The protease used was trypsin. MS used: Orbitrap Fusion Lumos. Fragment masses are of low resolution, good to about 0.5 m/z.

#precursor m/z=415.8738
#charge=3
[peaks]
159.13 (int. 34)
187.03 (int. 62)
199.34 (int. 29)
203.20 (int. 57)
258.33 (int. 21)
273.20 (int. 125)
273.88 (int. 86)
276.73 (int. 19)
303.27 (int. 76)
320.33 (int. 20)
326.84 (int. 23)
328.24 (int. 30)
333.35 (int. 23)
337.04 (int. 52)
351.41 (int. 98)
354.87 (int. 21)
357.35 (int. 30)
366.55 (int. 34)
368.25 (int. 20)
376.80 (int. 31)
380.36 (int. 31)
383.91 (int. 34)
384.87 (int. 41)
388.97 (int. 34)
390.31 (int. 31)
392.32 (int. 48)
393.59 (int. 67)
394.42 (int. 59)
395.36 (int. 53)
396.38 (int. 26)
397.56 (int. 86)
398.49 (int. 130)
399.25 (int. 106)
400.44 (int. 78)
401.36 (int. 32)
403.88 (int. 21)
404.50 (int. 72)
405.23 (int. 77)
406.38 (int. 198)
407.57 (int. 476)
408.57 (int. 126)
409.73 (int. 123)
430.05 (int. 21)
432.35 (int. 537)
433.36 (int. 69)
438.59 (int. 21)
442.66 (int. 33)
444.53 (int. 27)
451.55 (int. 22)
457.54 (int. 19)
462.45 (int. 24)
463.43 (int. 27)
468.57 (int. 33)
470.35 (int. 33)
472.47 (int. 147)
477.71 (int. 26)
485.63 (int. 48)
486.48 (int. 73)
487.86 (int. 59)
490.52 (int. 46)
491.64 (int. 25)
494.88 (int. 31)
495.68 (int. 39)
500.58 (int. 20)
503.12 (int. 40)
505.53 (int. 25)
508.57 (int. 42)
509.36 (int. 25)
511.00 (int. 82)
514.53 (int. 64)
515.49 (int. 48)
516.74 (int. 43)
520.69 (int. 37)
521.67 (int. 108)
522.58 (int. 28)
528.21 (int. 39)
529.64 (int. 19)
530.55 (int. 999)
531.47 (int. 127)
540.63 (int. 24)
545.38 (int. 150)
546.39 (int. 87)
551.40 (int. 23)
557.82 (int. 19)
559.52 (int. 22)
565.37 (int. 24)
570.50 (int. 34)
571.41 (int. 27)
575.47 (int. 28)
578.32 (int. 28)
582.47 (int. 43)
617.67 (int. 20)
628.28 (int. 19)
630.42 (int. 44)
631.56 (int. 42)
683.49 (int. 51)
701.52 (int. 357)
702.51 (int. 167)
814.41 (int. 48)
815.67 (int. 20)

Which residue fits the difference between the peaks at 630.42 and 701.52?
The peaks are 71.10 apart, matching alanine (A) with residue mass 71.04.

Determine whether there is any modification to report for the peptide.
Negative.

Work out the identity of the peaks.
- y4 2+, 273.20
- y2, 303.27
- b7 2+, 351.41
- b8 2+, 407.57
- y3, 432.35
- y3 13C, 433.36
- b9 2+, 472.47
- y9 2+, 530.55
- y4, 545.38
- b6, 630.42
- b7, 701.52
- b7 13C, 702.51
- b8, 814.41

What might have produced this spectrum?
DAAKDEALEQR
Estimated probability: 99%

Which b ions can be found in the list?
b6, b7, b8 and b9.

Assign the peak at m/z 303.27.
The peak at m/z 303.27 is assigned to y2, which represents the last 2 residues (QR), charge 1+.